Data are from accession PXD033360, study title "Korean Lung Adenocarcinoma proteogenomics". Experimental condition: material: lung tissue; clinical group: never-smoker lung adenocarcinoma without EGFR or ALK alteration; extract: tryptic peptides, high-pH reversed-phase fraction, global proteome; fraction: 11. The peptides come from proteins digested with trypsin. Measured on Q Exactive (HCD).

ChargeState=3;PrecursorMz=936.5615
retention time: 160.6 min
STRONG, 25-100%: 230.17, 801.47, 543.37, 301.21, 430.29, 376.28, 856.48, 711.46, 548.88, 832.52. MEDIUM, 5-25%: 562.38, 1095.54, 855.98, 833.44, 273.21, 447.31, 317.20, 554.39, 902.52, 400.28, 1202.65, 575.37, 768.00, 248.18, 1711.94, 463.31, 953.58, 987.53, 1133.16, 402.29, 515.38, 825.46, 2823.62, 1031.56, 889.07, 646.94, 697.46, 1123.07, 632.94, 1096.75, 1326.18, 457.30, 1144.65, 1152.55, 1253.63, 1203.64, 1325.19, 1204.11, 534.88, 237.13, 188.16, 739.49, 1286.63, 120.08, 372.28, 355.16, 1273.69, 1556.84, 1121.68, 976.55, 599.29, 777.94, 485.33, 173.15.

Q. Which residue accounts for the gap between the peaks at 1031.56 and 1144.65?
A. Delta = 113.09; match: leucine or isoleucine (L/I) (residue mass 113.08).

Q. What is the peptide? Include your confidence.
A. [TMT6plex]-SLLPVK[TMT6plex]PVEIEIETPEQAK[TMT6plex]
Confidence: firm

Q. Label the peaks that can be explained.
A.
376.28,y1
447.31,y2
575.37,y3
801.47,y5
902.52,y6
1031.56,y7
1144.65,y8
1273.69,y9
1711.94,y13
1133.16,y16 2+
317.20,b1
430.29,b2
543.37,b3
739.49,b5
1096.75,b6
548.88,b6 2+
646.94,b8 2+
711.46,b9 2+
768.00,b10 2+
832.52,b11 2+
889.07,b12 2+
953.58,b13 2+
402.29,a2
515.38,a3
355.16,internal PEQ
554.39,internal PVK[TMT6plex]
230.17,intact tag

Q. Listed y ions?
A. y1, y2, y3, y5, y6, y7, y8, y9, y13 and y16.

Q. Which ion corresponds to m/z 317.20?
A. Ion b1 is the peak at m/z 317.20: the first residue (S), charge 1+.